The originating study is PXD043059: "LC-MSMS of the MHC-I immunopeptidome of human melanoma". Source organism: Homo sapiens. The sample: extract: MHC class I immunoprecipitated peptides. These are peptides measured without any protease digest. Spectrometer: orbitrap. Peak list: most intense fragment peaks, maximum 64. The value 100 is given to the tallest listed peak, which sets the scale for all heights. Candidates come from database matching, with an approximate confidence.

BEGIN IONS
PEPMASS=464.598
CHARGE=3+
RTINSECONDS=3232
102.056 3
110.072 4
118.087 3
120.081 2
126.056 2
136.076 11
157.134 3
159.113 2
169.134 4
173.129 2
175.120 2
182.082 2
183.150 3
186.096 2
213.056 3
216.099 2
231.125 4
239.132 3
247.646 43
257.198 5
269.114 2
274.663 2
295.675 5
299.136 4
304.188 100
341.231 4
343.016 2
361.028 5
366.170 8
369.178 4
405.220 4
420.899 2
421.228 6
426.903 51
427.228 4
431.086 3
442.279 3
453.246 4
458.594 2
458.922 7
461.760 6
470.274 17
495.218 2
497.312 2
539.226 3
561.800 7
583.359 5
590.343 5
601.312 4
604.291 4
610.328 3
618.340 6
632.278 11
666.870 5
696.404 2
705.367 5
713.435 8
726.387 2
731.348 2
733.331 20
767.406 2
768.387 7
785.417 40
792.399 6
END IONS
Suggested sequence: RLAELSDYRRL (confidence 0.99)
Mods: none
Molecular formula: C60H102N20O18
Backbone bonds with an ion: 6 of 10
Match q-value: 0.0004
Source protein: RNA-binding protein 14 (RBM14, Q96PK6)
Neutral mass: 1390.772 Da
Residues the ladder does not order: S6-D7, Y8-L11
Peak annotations:
- y4^2, 304.188
- y6^2, 405.220
- y7^2, 461.760
- y9^2, 561.800
- y10^2, 618.340
- b3, 341.231
- b4, 470.274
- b5, 583.359
- b7, 785.417
- y4-NH3, 590.343
- y4-NH3^2, 295.675
- y5-NH3, 705.367
- y6-NH3, 792.399
- b4-NH3, 453.246
- b7-H2O, 767.406
- b7-NH3, 768.387
- a4, 442.279
- precursor-H2O^3, 458.594
- precursor-NH3^3, 458.922
- imm E, 102.056
- imm Y, 136.076